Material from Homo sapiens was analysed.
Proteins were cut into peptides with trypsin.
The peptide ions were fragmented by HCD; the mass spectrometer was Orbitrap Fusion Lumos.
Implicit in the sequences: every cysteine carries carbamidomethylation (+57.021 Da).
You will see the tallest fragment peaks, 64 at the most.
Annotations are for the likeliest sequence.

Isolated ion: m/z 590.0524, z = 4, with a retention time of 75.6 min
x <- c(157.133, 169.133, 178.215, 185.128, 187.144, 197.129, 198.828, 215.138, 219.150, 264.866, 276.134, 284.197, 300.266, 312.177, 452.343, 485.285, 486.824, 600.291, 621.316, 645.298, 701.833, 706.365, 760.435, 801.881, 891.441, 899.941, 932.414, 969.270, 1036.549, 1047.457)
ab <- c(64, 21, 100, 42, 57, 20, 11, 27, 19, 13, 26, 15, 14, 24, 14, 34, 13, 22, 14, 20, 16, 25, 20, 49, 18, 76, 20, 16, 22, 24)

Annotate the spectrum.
{"a2": 157.13, "internal PV-CO": 169.13, "b2": 185.13, "internal PV": 197.13, "internal FQ": 276.13, "b3": 284.20, "y2": 312.18, "y14(3+)": 600.29, "y9(2+)": 645.30, "y10(2+)": 701.83, "y12(2+)": 801.88, "y14-NH3(2+)": 891.44, "y14(2+)": 899.94, "y7": 932.41, "y8": 1047.46}

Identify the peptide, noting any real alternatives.
ALVFQPVAELK[GG]DQTDFEHR (near certain, 99%)

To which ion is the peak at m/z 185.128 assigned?
m/z 185.128 represents b2, namely the first 2 residues (AL), charge 1+.

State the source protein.
ATP-dependent 6-phosphofructokinase, muscle type (PFKM, P08237), residues 717 to 735.